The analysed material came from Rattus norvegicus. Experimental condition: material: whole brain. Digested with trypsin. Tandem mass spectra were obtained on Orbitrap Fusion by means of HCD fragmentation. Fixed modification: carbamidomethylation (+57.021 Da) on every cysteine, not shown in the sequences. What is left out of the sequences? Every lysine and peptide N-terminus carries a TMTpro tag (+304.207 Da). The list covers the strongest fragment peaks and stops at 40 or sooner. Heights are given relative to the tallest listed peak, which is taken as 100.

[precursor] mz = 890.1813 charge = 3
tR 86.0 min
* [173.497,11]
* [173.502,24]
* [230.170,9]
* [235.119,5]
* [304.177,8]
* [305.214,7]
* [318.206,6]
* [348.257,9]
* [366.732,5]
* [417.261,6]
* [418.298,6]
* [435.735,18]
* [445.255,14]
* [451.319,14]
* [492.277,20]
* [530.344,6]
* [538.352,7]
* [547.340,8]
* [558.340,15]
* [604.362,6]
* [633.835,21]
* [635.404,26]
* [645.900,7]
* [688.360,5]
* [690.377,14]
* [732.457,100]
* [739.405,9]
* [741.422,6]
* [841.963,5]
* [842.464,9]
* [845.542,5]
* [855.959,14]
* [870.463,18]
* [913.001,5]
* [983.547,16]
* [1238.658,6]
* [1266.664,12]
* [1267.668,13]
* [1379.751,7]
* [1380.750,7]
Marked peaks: 235.119 int. PH; 305.214 tag ion; 318.206 y3^2; 366.732 y4^2; 418.298 b1; 435.735 b5^2; 445.255 int. LPPH; 451.319 y1; 492.277 b6^2; 538.352 y2; 547.340 b2; 558.340 int. PPHLI; 604.362 b3; 633.835 b9^2; 635.404 y3; 690.377 b10^2; 732.457 y4; 741.422 b4; 842.464 a5; 845.542 y5; 855.959 b13^2; 870.463 b5; 983.547 b6; 1266.664 b9; 1267.668 b9 iso1; 1379.751 b10; 1380.750 b10 iso1
Ranking:
* LEGHELPADLPPHLIPPSK [0.99]
Modified residues: only the fixed ones; Chemical formula: C111[13C]14H200N26[15N]4O33; Monoisotopic mass: 2667.5245 Da; Precursor mass error: -0.9 ppm; Matched intensity: 78%; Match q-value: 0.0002; Source protein: EH domain-containing protein 1 (Ehd1, Q641Z6); Order taken from the database: P7-D9, P11-H13